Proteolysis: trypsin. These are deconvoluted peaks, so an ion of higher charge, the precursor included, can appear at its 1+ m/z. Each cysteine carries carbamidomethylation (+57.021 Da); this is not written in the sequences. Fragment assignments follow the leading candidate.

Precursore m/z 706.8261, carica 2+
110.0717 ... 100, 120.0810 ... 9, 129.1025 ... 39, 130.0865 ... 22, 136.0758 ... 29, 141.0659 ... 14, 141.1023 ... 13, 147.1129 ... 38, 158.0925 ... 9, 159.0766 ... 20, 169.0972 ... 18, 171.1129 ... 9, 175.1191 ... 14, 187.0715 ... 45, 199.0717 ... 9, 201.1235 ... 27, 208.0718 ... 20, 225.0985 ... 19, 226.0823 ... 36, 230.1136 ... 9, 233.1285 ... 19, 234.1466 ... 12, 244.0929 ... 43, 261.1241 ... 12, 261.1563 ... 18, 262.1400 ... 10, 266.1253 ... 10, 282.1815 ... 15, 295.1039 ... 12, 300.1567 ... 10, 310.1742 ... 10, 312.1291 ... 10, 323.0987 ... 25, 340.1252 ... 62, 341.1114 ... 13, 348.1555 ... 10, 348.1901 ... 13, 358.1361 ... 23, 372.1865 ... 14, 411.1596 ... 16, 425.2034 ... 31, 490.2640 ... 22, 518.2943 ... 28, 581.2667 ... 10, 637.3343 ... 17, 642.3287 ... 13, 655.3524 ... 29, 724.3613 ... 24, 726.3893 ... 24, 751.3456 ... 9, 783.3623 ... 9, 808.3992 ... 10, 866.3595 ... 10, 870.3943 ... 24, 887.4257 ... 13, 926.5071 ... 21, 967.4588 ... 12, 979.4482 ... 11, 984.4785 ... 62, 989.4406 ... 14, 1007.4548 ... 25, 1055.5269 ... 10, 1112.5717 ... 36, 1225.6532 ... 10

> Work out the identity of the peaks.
{"147.1129": "y1 +K", "261.1563": "y2 +N", "490.2640": "y4 +TQ", "637.3343": "y5 +F", "724.3613": "y6 +S", "887.4257": "y7 +Y", "984.4785": "y8 +P", "244.0929": "b2 +EN", "358.1361": "b3 +N", "129.1025": "y1-H2O", "130.0865": "y1-NH3", "372.1865": "y3-NH3", "870.3943": "y7-NH3", "967.4588": "y8-NH3", "226.0823": "b2-H2O", "340.1252": "b3-H2O", "341.1114": "b3-NH3", "411.1596": "b4-H2O", "348.1555": "internal PYS", "120.0810": "F immonium", "136.0758": "Y immonium"}

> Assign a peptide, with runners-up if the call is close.
ENNAPYSFTQNK [confident]

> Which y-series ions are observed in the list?
y1, y2, y4, y5, y6, y7 and y8.

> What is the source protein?
MOG interacting and ectopic P-granules protein 1 (LOC118267516, A0A9R0D267, Spodoptera frugiperda), residues 640 to 651; the same sequence is also encoded elsewhere (other genes: 1).

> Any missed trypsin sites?
No site was missed.